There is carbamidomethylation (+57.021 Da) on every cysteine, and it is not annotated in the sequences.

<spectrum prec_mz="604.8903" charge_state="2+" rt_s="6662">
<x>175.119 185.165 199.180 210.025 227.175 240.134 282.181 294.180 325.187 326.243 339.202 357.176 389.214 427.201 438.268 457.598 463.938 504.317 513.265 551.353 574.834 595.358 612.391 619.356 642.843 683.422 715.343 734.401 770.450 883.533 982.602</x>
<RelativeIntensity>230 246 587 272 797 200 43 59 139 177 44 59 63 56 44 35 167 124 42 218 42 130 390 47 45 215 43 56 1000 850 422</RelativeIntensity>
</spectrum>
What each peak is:
m/z 770.450: y(7)
m/z 883.533: y(8)
m/z 227.175: b(2)
m/z 199.180: a(2)
m/z 982.602: y(9)
m/z 175.119: y(1)
m/z 683.422: y(6)
m/z 326.243: b(3)
m/z 325.187: PNL internal
m/z 595.358: y(5)-NH3
m/z 438.268: PNLL internal
Best match: LLVLSAPNLLR
Est. probability: 99%
PTMs: none; Formula: C56H101N15O14; Mass error: +0.7 ppm; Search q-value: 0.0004; Order not shown by the fragments: A6-L10

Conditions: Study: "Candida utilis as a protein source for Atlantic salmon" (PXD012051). In terms of species, the sample is from Salmo salar. Atlantic salmon were fed a fishmeal control diet or diets with soybean meal and/or Candida utilis yeast to study distal intestine responses and plasma proteome changes. Plasma from four fish per diet (fishmeal, soybean meal, soybean meal plus 200 g/kg C. utilis, fishmeal plus 200 g/kg C. utilis) was sampled after 30 days of feeding and analysed by label-free proteomics. The sample: material: blood plasma. The digesting enzyme was trypsin. Recorded on Q Exactive.